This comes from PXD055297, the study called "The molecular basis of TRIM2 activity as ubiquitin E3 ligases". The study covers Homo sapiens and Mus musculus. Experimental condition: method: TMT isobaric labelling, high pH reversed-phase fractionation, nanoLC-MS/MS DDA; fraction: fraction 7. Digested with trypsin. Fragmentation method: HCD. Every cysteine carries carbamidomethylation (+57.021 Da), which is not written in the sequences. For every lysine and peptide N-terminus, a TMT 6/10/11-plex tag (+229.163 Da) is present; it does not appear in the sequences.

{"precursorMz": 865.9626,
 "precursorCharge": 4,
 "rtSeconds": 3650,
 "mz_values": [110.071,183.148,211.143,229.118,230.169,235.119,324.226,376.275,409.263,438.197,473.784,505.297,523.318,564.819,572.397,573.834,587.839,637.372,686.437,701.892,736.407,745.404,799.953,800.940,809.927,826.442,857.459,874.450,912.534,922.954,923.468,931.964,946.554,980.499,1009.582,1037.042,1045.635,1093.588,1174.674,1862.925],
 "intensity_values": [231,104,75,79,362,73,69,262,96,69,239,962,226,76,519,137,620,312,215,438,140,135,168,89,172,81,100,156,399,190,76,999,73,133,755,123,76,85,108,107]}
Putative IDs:
1. KTEEVEVESEEDPILEHPPENPVK: 99%
Molecular formula: C144[13C]12H249N32[15N]3O52; Monoisotopic mass: 3459.8229 Da; Precursor mass error: -0.5 ppm; Explained intensity: 99%; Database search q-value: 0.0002; Source protein: Protein IMPACT (Impact, O55091); Species: Mus musculus; Observed mass: 3459.821 Da
Peaks accounted for: 931.964 [b12++] | 505.297 [y7++] | 1009.582 [y7+] | 587.839 [b6++] | 572.397 [y3+] | 701.892 [b8++] | 912.534 [y6+] | 230.169 [tag ion] | 637.372 [b7++] | 376.275 [y1+] | 473.784 [b4++] | 110.071 [imm(H)] | 523.318 [b5++] | 686.437 [y4+] | 922.954 [b12-H2O++] | 809.927 [b10++] | 799.953 [y12++] | 874.450 [b11++] | 736.407 [b9-H2O++] | 573.834 [y8++] | 745.404 [b9++] | 980.499 [b13++] | 1037.042 [b14++] | 1174.674 [b6+] | 1862.925 [b12+] | 183.148 [internal PI-CO] | 857.459 [y13++] | 409.263 [b3++] | 800.940 [b10-H2O++] | 1093.588 [b15++] | 229.118 [internal EV] | 564.819 [y8-H2O++] | 923.468 [b12-NH3++] | 1045.635 [b5+] | 211.143 [internal PI] | 235.119 [internal HP] | 946.554 [b4+] | 438.197 [internal PPEN] | 324.226 [internal PIL]